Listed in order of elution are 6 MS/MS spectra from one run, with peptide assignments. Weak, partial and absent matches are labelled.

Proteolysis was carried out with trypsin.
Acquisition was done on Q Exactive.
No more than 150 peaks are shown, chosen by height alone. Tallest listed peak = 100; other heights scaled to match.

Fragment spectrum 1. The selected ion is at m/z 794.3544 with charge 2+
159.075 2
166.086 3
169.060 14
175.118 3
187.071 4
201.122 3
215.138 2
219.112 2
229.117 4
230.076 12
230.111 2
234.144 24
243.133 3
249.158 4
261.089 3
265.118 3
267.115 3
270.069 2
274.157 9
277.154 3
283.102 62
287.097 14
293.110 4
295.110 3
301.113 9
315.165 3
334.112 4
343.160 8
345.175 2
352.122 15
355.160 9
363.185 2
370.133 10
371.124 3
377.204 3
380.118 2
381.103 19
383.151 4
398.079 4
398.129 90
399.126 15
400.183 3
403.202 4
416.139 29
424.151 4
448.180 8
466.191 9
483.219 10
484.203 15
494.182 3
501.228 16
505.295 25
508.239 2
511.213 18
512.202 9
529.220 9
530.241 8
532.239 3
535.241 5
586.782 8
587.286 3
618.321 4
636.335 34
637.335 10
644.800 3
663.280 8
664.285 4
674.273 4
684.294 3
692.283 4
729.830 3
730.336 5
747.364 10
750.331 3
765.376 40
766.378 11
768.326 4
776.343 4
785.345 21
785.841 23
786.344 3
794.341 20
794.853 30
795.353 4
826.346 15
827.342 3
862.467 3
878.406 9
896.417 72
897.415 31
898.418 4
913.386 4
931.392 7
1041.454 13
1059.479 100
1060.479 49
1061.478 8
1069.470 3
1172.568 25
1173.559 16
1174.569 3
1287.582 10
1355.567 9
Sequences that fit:
- EGNDLYMEMK[Methyl]ESK, favoured
- EGNDLYMEMKE[Methyl]SK, outside chance
Annotated peaks (first sequence): y2 at 234.144 | y3 at 363.185 | y4 at 505.295 | y5 at 636.335 | y6 at 765.376 | y7 at 896.417 | y8 at 1059.479 | y8^2 at 530.241 | y9 at 1172.568 | y9^2 at 586.782 | y10 at 1287.582 | y12^2 at 729.830 | b2 at 187.071 | b3 at 301.113 | b4 at 416.139 | b5 at 529.220 | b6 at 692.283 | y3-18 at 345.175 | y5-18 at 618.321 | y6-18 at 747.364 | y7-18 at 878.406 | b2-18 at 169.060 | b3-18 at 283.102 | b4-18 at 398.129 | b5-18 at 511.213 | b6-18 at 674.273 | a2 at 159.075 | a5 at 501.228 | precursor-18^2 at 785.345 | precursor-17^2 at 785.841 | internal DL-28 at 201.122 | internal DL at 229.117 | internal ND at 230.076 | internal LY-28 at 249.158 | internal ME at 261.089 | internal YM-28 at 267.115 | internal MK[Methyl] at 274.157 | internal LY at 277.154 | internal GND at 287.097 | internal YM at 295.110 | internal NDL at 343.160 | internal GNDL at 400.183 | internal EMK[Methyl] at 403.202 | internal YME at 424.151 | internal EMK[Methyl]E at 532.239 | y9^2 13C at 587.286 | y5 13C at 637.335 | y12^2 13C at 730.336 | y6 13C at 766.378 | precursor-17^2 13C at 786.344 | y7 13C at 897.415 | y7 13C2 at 898.418 | y8 13C at 1060.479 | y8 13C2 at 1061.478

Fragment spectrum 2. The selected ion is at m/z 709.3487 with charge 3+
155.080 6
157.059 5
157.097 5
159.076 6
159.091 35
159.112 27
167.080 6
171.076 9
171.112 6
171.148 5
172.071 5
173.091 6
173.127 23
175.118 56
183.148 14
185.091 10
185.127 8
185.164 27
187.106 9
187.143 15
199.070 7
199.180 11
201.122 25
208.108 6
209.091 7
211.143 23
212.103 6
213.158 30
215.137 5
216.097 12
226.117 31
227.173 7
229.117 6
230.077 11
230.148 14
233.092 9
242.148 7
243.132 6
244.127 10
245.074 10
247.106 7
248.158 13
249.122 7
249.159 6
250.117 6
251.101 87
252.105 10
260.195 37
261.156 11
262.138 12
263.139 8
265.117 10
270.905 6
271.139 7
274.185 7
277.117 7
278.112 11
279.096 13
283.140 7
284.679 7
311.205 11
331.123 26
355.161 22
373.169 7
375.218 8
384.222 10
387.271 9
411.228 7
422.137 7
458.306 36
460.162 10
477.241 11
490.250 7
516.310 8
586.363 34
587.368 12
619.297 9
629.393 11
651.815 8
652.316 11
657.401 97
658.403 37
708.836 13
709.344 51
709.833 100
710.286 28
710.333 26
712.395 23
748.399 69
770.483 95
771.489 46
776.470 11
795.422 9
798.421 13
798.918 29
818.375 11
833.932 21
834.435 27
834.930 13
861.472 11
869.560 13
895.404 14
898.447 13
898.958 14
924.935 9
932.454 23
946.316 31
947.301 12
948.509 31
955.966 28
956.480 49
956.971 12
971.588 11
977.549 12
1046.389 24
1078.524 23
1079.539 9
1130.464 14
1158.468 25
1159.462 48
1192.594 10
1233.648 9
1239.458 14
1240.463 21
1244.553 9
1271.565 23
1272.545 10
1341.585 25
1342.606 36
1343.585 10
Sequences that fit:
- TNDEAGDGTTTATVLAQAIVR + a sodium ion in place of a proton (+21.982 Da) (site open), probable
Annotated peaks: y1 at 175.118 | y2 at 274.185 | y3 at 387.271 | y4 at 458.306 | y5 at 586.363 | y6 at 657.401 | y7 at 770.483 | y8 at 869.560 | y16^2 at 798.421 | y17^2 at 833.932 | y18^2 at 898.447 | y19^2 at 955.966 | b2 at 216.097 | b3 at 331.123 | b4 at 460.162 | b2-17 at 199.070 | b13-18 at 1239.458 | b13-17 at 1240.463 | precursor^3 at 709.344 | internal AQA at 271.139 | internal LAQA at 384.222 | y5 13C at 587.368 | y6 13C at 658.403 | y7 13C at 771.489 | y17^2 13C at 834.435 | y17^2 13C2 at 834.930

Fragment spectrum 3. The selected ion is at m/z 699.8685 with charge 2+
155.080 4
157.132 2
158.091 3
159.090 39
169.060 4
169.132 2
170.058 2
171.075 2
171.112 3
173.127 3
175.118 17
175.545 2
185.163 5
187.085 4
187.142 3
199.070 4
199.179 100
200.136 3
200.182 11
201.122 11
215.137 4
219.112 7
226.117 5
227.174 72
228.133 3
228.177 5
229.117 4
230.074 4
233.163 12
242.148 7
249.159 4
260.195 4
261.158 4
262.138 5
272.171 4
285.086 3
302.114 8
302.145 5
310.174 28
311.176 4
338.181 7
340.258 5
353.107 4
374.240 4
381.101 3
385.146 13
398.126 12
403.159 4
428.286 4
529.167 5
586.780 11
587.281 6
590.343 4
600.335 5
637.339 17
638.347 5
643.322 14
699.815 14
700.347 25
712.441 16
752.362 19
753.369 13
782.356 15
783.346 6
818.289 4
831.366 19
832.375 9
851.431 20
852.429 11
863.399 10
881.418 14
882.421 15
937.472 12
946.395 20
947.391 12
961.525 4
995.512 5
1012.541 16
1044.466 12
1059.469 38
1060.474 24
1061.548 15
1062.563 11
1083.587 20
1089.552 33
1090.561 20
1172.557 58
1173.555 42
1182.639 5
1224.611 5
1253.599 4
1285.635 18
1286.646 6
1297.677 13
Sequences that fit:
- IILLDC[Carbamidomethyl]PLEYK with a sodium ion in place of a proton (+21.982 Da); the site is not settled, probable
Annotated peaks: y2 at 310.174 | y6 at 831.366 | y7 at 946.395 | y8 at 1059.469 | y9 at 1172.557 | y9^2 at 586.780 | y10 at 1285.635 | y10^2 at 643.322 | b2 at 227.174 | b3 at 340.258 | b9 at 1089.552 | a2 at 199.179 | internal LD-28 at 201.122 | internal LD at 229.117 | a2 13C at 200.182 | b2 13C at 228.177 | y2 13C at 311.176 | y9^2 13C at 587.281 | y6 13C at 832.375 | y7 13C at 947.391 | y8 13C at 1060.474 | b9 13C at 1090.561 | y9 13C at 1173.555 | y10 13C at 1286.646

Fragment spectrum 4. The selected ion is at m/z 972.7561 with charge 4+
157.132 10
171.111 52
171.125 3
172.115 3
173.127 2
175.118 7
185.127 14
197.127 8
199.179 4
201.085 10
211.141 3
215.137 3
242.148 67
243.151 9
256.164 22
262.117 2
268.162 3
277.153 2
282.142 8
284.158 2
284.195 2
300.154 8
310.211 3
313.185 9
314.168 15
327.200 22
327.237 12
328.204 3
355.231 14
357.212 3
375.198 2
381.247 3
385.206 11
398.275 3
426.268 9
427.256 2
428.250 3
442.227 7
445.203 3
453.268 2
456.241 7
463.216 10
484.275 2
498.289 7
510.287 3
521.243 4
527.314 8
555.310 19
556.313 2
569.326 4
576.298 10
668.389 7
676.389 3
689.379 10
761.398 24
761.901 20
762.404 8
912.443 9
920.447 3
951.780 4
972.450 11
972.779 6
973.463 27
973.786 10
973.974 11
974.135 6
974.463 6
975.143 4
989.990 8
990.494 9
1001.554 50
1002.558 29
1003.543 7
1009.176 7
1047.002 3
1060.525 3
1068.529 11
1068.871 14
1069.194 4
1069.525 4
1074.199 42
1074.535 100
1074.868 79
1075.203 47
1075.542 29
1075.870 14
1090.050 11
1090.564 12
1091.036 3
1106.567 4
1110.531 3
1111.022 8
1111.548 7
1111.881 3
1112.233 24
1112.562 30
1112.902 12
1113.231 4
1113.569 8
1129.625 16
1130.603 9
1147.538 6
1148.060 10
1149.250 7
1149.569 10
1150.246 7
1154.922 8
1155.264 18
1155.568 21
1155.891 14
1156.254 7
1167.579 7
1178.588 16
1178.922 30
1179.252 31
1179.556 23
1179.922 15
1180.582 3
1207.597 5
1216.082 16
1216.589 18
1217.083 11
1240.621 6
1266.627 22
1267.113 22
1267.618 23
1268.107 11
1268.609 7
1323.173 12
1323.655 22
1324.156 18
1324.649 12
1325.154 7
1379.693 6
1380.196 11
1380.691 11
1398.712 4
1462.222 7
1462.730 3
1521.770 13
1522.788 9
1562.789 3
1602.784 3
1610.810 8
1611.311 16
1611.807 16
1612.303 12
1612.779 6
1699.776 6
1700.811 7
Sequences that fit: no peptide assigned

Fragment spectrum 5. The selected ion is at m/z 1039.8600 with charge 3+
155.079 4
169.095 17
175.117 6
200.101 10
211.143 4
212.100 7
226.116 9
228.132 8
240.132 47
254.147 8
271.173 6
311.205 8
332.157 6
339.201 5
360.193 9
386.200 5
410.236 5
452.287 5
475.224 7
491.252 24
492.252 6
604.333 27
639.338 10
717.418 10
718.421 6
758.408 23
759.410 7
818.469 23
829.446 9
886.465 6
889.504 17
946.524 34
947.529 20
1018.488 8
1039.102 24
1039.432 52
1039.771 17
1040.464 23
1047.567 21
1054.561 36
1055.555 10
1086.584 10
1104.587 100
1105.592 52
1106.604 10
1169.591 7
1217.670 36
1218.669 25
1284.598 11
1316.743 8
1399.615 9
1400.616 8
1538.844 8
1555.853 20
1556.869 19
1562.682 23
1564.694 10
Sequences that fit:
- GTIGGSLANNDPAAC[Carbamidomethyl]YPAAVLGTGAVIITNTR picked at isotope +2, outside chance
- GTIGGSLANN[Deamidated]DPAAC[Carbamidomethyl]YPAAVLGTGAVIITNTR picked at isotope +1, outside chance
- GTIGGSLAN[Deamidated]NDPAAC[Carbamidomethyl]YPAAVLGTGAVIITNTR picked at isotope +1, outside chance
Annotated peaks (first sequence): y1 at 175.117 | y4 at 491.252 | y5 at 604.333 | y6 at 717.418 | b5 at 386.200 | b15 at 1399.615 | b16 at 1562.682 | b3-18 at 254.147 | b8-18 at 639.338 | y4 13C at 492.252 | y6 13C at 718.421 | b15 13C at 1400.616

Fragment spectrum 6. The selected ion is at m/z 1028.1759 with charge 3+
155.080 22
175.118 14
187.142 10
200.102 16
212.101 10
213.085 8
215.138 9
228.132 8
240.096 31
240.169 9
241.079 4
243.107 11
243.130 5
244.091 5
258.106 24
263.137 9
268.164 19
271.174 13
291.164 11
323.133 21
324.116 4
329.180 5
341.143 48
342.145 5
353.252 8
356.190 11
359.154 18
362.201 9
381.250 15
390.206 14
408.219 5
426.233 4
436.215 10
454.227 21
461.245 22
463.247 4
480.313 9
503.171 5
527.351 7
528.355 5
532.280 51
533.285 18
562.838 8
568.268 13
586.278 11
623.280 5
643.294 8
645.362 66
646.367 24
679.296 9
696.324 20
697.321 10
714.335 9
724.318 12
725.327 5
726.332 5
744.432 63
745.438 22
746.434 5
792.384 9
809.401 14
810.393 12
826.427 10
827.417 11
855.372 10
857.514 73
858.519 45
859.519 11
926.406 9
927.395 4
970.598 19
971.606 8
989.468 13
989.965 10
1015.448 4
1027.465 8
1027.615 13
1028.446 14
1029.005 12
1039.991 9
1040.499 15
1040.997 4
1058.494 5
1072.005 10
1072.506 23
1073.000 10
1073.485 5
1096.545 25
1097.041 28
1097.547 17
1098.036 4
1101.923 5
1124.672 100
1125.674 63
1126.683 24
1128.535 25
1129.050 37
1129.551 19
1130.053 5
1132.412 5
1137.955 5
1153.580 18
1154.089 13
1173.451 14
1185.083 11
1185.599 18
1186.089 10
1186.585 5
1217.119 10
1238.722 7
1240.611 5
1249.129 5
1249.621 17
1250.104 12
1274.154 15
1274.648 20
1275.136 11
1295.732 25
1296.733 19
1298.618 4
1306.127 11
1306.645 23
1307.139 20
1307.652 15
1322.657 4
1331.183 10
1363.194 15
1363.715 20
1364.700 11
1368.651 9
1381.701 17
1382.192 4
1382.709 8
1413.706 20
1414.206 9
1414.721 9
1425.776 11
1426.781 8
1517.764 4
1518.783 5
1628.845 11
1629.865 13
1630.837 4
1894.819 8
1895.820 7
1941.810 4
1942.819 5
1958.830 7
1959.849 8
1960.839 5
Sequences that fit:
- EQTLNQILTEM[Oxidation]DGFEGNPGIIVIAATNR + a sodium ion in place of a proton (+21.982 Da) (site open), probable
Annotated peaks: y1 at 175.118 | y3 at 390.206 | y4 at 461.245 | y5 at 532.280 | y6 at 645.362 | y7 at 744.432 | y8 at 857.514 | y9 at 970.598 | y11 at 1124.672 | y11^2 at 562.838 | y12 at 1238.722 | y13 at 1295.732 | y16 at 1628.845 | y20^2 at 1072.005 | y21^2 at 1128.535 | y22^2 at 1185.083 | y23^2 at 1249.129 | y24^2 at 1306.127 | b2 at 258.106 | b3 at 359.154 | b5 at 586.278 | b6 at 714.335 | b7 at 827.417 | b17 at 1958.830 | y21-64^2 at 1096.545 | y23-64^2 at 1217.119 | y23-17^2 at 1240.611 | b2-18 at 240.096 | b2-17 at 241.079 | b3-18 at 341.143 | b4-18 at 454.227 | b5-18 at 568.268 | b6-18 at 696.324 | b7-18 at 809.401 | b7-17 at 810.393 | b10-17 at 1153.580 | b17-64 at 1894.819 | b17-17 at 1941.810 | internal PG at 155.080 | internal TL-28 at 187.142 | internal NP at 212.101 | internal TL at 215.138 | internal LN at 228.132 | internal NQ at 243.107 | internal PGI at 268.164 | internal TLN at 329.180 | internal LNQ at 356.190 | internal PGIIV at 480.313 | b3-18 13C at 342.145 | y5 13C at 533.285 | y6 13C at 646.367 | y7 13C at 745.438 | y7 13C2 at 746.434 | y8 13C at 858.519 | y8 13C2 at 859.519 | y9 13C at 971.606 | y20^2 13C at 1072.506 | y20^2 13C2 at 1073.000 | y21-64^2 13C at 1097.041 | y21-64^2 13C2 at 1097.547 | y11 13C at 1125.674 | y11 13C2 at 1126.683 | y13 13C at 1296.733 | b17-64 13C at 1895.820 | b17-17 13C at 1942.819 | b17 13C at 1959.849 | b17 13C2 at 1960.839